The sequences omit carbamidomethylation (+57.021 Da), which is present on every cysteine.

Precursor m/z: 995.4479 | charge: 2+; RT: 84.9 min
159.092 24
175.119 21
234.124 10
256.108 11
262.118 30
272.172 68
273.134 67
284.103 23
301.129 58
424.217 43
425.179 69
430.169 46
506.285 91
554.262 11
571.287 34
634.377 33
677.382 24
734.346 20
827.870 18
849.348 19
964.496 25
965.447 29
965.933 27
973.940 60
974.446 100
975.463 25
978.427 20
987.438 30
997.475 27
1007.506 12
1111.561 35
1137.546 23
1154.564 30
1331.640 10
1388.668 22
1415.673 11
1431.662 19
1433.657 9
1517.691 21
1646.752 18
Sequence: [Carbamyl]-NWEEGGYFNTDKPHPR (99%)
Modifications: carbamylation on the N-terminus
Protein match: Fatty acid CoA ligase Acsl3 (ACSL3, O95573)
Neutral mass: 1988.881 Da
Residues whose order the peaks leave open: N1-W2, G6-Y7, N9-D11, P13-H14
Labelled peaks:
| m/z | ion |
|---|---|
| 159.092 | Imm-W |
| 175.119 | y1 |
| 272.172 | y2 |
| 425.179 | internal-YFN |
| 506.285 | y4 |
| 634.377 | y5 |
| 964.496 | y8 |
| 1111.561 | y9 |
| 1331.640 | y11 |
| 1388.668 | y12 |
| 1646.752 | y14 |

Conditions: The material is from Homo sapiens. Conditions of this sample: strain: LoVo. Enzyme used for proteolysis: trypsin. The experiment used HCD for fragmentation.